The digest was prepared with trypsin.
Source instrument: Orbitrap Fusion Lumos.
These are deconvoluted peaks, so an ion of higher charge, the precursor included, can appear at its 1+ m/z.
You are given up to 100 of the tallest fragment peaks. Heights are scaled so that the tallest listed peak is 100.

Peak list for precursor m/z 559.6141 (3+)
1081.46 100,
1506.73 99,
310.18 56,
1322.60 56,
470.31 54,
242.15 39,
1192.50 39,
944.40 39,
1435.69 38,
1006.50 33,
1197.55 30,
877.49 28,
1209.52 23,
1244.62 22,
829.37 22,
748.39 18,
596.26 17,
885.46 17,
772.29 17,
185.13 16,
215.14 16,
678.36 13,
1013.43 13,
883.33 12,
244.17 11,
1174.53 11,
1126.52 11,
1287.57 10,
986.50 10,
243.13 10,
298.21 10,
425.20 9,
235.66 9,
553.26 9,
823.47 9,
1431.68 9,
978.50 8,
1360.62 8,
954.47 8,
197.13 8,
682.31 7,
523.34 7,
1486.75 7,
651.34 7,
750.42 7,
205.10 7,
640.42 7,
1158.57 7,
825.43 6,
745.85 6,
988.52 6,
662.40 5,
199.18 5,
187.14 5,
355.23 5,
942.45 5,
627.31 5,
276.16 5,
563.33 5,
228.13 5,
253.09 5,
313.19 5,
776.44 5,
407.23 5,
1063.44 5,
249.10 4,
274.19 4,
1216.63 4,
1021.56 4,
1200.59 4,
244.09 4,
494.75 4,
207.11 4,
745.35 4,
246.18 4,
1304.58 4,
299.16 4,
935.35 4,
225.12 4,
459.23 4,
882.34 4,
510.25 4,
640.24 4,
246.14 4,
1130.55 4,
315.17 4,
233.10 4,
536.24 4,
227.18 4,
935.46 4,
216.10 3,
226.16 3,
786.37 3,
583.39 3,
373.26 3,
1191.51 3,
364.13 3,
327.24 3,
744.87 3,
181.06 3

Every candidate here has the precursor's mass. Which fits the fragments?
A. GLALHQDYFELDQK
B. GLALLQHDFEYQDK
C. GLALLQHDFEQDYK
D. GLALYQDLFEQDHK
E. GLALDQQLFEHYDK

It's C: GLALLQHDFEQDYK. The matched b and y ions number 7 for A, 11 for B, 13 for C, 5 for D and 6 for E.

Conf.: firm
Peaks accounted for: 185.13 -> internal LA; 199.18 -> internal LL-CO; 216.10 -> internal QD-CO; 227.18 -> internal LL; 242.15 -> b_3; 244.09 -> internal QD; 253.09 -> internal HD; 298.21 -> internal LAL; 310.18 -> y_2; 327.24 -> a_4; 355.23 -> b_4; 425.20 -> y_3; 536.24 -> y_4-NH3; 553.26 -> y_4; 596.26 -> y_9-H2O++; 682.31 -> y_5; 745.35 -> y_12-NH3++; 745.85 -> y_12-NH3++ iso1; 829.37 -> y_6; 944.40 -> y_7; 978.50 -> b_9-NH3; 1063.44 -> y_8-H2O; 1081.46 -> y_8; 1191.51 -> y_9-H2O; 1192.50 -> y_9-NH3; 1209.52 -> y_9; 1304.58 -> y_10-H2O; 1322.60 -> y_10; 1435.69 -> y_11; 1506.73 -> y_12